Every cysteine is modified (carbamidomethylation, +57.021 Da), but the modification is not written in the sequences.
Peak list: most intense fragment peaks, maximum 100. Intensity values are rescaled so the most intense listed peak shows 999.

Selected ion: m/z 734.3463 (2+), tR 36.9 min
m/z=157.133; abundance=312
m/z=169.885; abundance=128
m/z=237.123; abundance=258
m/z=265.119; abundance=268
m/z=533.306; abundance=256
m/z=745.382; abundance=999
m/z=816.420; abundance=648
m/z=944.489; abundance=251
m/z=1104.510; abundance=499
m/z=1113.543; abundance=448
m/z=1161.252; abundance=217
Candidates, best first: {"TYVCQAPDTGVTR": "high"}
PTMs: only the fixed ones; Intensity explained: 74%; Bond coverage: 6 of 12; Protein match: Obscurin (Obscn, A2AAJ9); Residues: 7292-7304; Organism: Mus musculus; Measured neutral mass: 1466.678 Da; Order not fixed by the main ion series: T1-Y2, P7-D8, T9-R13
Ions assigned: 745.38: y7; 816.42: y8; 1104.51: y10; 265.12: b2; 237.12: a2; 533.31: y5; 944.49: y9

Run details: In terms of species, the sample is from Mus musculus. Protease used: trypsin. Analysis was carried out on Q Exactive.